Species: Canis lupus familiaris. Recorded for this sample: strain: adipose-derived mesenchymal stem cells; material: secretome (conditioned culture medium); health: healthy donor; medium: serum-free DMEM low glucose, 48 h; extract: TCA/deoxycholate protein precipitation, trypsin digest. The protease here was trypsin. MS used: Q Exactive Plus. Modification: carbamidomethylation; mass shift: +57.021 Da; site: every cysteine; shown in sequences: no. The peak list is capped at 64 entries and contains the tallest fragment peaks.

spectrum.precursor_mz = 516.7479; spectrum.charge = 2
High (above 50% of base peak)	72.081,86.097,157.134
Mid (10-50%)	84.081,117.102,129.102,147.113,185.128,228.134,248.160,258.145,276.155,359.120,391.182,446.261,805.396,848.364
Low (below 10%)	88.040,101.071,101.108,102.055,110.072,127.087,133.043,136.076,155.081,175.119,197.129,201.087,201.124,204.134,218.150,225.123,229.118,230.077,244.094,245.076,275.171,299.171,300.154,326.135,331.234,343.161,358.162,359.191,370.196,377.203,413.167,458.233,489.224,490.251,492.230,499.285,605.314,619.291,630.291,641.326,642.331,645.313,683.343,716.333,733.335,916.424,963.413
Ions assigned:
- imm. V, 72.081
- imm. K-NH3, 84.081
- imm. L/I, 86.097
- imm. D, 88.040
- imm. K, 101.108
- imm. E, 102.055
- y1-H2O+, 129.102
- y1+, 147.113
- a2+, 157.134
- b2+, 185.128
- internal-LD-CO, 201.124
- internal-LD, 229.118
- internal-DN, 230.077
- internal-NE, 244.094
- internal-DE, 245.076
- y2-H2O+, 258.145
- y2+, 276.155
- b3+, 300.154
- internal-LDN, 343.161
- internal-DNE, 359.120
- y3+, 391.182
- y4+, 490.251
- y5+, 619.291
- y6+, 733.335
- y7+, 848.364
Proposed sequence: ALDNEVDEK
Confidence: 99%
Mods: none
Elemental formula: C42H69N11O19
Monoisotopic mass: 1031.4771 Da
Error: +4.0 ppm
Cleavages seen: 7 of 8
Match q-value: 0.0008
From protein: Laminin subunit beta-1 (LAMB1, A0A8C0PGS7)
Protein's organism: Canis lupus
Observed mass: 1031.481 Da
Order taken from the database: A1-L2